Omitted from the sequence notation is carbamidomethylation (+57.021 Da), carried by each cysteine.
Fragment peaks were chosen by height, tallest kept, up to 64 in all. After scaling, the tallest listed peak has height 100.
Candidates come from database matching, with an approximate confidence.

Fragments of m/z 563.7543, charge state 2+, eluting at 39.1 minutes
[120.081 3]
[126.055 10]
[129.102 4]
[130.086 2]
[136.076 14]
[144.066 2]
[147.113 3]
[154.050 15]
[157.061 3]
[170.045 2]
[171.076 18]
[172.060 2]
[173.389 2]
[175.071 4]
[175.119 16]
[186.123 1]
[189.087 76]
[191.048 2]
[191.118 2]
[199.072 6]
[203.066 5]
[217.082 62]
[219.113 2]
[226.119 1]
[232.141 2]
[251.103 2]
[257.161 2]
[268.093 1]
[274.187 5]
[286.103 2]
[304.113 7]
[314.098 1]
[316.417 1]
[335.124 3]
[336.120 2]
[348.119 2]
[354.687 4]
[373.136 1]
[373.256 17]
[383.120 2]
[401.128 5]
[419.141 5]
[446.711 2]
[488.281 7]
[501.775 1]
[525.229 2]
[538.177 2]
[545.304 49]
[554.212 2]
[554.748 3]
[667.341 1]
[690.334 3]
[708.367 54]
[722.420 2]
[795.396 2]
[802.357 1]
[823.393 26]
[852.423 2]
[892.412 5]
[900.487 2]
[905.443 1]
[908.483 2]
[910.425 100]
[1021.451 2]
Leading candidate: SESDYGDVVR
Match confidence: 0.99
Chemical formula: C46H71N13O20
Theoretical neutral mass: 1125.4938 Da
Mass error: +0.2 ppm
Share of listed intensity explained: 81%
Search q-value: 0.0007
Observed mass: 1125.494 Da
Matched peaks: 175.119 [y(1)], 274.187 [y(2)], 373.256 [y(3)], 488.281 [y(4)], 545.304 [y(5)], 708.367 [y(6)], 354.687 [y(6)++], 823.393 [y(7)], 910.425 [y(8)], 217.082 [b(2)], 304.113 [b(3)], 419.141 [b(4)], 257.161 [y(2)-NH3], 892.412 [y(8)-H2O], 446.711 [y(8)-H2O++], 1021.451 [y(9)-H2O], 199.072 [b(2)-H2O], 286.103 [b(3)-H2O], 401.128 [b(4)-H2O], 189.087 [a(2)], 554.748 [p-H2O++], 175.071 [int SD-CO], 203.066 [int SD], 336.120 [int DYG], 136.076 [immonium Y]

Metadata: The sample: organism: human gut microbiota; material: fecal microbes (stool). Digestion: trypsin. Instrument = Orbitrap Fusion; fragmentation = HCD.